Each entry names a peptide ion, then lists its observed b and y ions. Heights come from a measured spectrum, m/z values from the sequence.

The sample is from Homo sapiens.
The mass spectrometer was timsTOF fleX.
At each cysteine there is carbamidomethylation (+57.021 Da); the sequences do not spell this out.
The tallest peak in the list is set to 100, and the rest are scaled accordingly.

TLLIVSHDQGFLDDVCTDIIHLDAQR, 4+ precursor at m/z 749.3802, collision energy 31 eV
215.139 [93%] b2
303.178 [62%] y2
328.223 [25%] b3
426.738 [71%] y7++
441.307 [23%] b4
489.242 [34%] y4
504.280 [63%] b9++
540.376 [18%] b5
540.793 [68%] y9++
602.326 [43%] y5
606.325 [53%] b11++
671.333 [79%] y11++
720.867 [63%] y12++
739.385 [30%] y6
777.894 [55%] b14++
778.380 [47%] y13++
835.894 [100%] y14++
852.469 [22%] y7
879.493 [49%] b8
892.436 [12%] y15++
965.970 [53%] y16++
994.481 [50%] y17++
1007.552 [44%] b9
1064.573 [66%] b10
1080.580 [63%] y9
1181.627 [17%] y10
1211.642 [17%] b11
1277.603 [29%] y22++
1324.726 [30%] b12

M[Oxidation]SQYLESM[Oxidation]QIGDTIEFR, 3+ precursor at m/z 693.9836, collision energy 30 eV
235.075 [92%] b2
451.230 [84%] y3
526.197 [36%] b4
564.314 [64%] y4
613.298 [100%] y10++
639.281 [70%] b5
665.362 [89%] y5
768.323 [27%] b6
780.389 [64%] y6
837.410 [42%] y7
855.355 [38%] b7
950.494 [48%] y8
1130.449 [27%] b9

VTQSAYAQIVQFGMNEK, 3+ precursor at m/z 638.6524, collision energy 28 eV
363.168 [39%] y6++
390.198 [29%] y3
416.214 [56%] b4
427.197 [94%] y7++
476.731 [73%] y8++
487.251 [18%] b5
521.239 [37%] y4
533.273 [20%] y9++
578.260 [57%] y5
632.821 [61%] y11++
650.314 [36%] b6
721.352 [32%] b7
725.329 [100%] y6
749.872 [46%] y13++
849.410 [50%] b8
853.387 [83%] y7
857.417 [36%] y15++
952.456 [55%] y8
962.494 [88%] b9
1061.563 [27%] b10
1065.540 [36%] y9
1189.621 [36%] b11
1193.598 [7%] y10

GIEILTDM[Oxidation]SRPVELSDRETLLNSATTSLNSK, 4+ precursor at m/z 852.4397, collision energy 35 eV
300.155 [22%] b3
413.239 [46%] b4
461.272 [72%] y4
511.759 [77%] y10++
526.324 [38%] b5
548.304 [34%] y5
566.787 [70%] b10++
568.301 [26%] y11++
627.371 [57%] b6
649.352 [35%] y6
750.399 [100%] y7
821.436 [33%] y8
908.468 [47%] y9
918.969 [66%] y17++
1022.511 [16%] y10
1080.036 [30%] b19++
1089.566 [62%] y20++
1132.567 [23%] b10
1135.595 [36%] y11
1136.578 [26%] b20++
1138.092 [56%] y21++

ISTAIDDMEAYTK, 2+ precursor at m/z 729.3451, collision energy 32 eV
373.208 [16%] b4
411.224 [30%] y3
482.261 [34%] y4
486.292 [29%] b5
601.319 [15%] b6
611.304 [13%] y5
716.346 [18%] b7
742.344 [26%] y6
847.387 [40%] b8
857.371 [38%] y7
972.398 [100%] y8
1047.466 [30%] b10
1085.482 [44%] y9
1156.519 [55%] y10
1210.530 [6%] b11
1257.567 [21%] y11
1344.599 [6%] y12

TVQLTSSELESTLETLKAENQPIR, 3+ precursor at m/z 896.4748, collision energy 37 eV
329.182 [53%] b3
385.256 [74%] y3
442.266 [52%] b4
543.314 [51%] b5
630.346 [62%] b6
717.378 [40%] b7
756.923 [36%] y13++
800.439 [50%] y14++
864.960 [87%] y15++
921.502 [55%] y16++
986.023 [51%] y17++
1029.539 [46%] y18++
1031.034 [100%] b19++
1068.616 [19%] y9
1073.055 [80%] y19++
1123.579 [67%] y20++
1180.121 [82%] y21++
1244.151 [73%] y22++
1411.790 [10%] y12

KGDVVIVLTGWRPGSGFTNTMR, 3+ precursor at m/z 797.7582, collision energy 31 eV
499.287 [60%] b5
612.372 [41%] b6
705.341 [66%] y12++
711.440 [11%] b7
840.917 [100%] y15++
890.452 [65%] y16++
925.572 [55%] b9
946.994 [70%] y17++
996.528 [61%] y18++
1046.062 [47%] y19++
1067.494 [41%] y10
1132.086 [51%] y21++

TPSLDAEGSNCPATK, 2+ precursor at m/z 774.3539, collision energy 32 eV
399.224 [61%] b4
514.251 [50%] b5
714.330 [67%] b7
777.356 [54%] y7
834.377 [100%] y8
963.420 [61%] y9
1034.457 [31%] y10
1149.484 [49%] y11
1262.568 [38%] y12

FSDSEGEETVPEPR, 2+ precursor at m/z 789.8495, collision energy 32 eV
437.167 [20%] b4
498.267 [100%] y4
566.209 [39%] b5
597.336 [68%] y5
698.383 [66%] y6
752.273 [80%] b7
1013.490 [42%] y9
1081.432 [44%] b10
1142.532 [37%] y10
1307.527 [33%] b12

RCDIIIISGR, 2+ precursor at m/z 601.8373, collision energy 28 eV
432.166 [66%] b3
545.250 [55%] b4
545.341 [94%] y5
658.334 [13%] b5
658.425 [100%] y6
771.418 [60%] b6
771.509 [56%] y7
884.502 [49%] b7
886.536 [68%] y8
1028.556 [35%] b9
1046.566 [45%] y9

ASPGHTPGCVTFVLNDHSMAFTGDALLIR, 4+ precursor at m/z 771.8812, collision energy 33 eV
401.287 [36%] y3
429.756 [42%] y8++
482.719 [41%] b10++
503.290 [15%] y9++
514.371 [28%] y4
533.243 [35%] b11++
551.257 [21%] b6
585.408 [31%] y5
606.777 [44%] b12++
656.311 [34%] b13++
700.435 [48%] y6
716.374 [51%] y13++
757.457 [61%] y7
773.888 [38%] y14++
830.909 [46%] y15++
858.504 [42%] y8
865.362 [34%] b9
887.451 [41%] y16++
936.985 [62%] y17++
939.434 [35%] b18++
964.431 [28%] b10
1005.573 [22%] y9
1010.520 [100%] y18++
1040.472 [39%] b20++
1061.043 [41%] y19++
1065.478 [5%] b11
1076.610 [32%] y10
1110.578 [37%] y20++
1114.007 [31%] b21++
1164.530 [32%] b22++
1207.650 [29%] y11
1212.547 [17%] b12
1250.555 [5%] b24++
1267.630 [26%] y23++
1286.073 [12%] b25++
1294.682 [11%] y12
1431.741 [24%] y13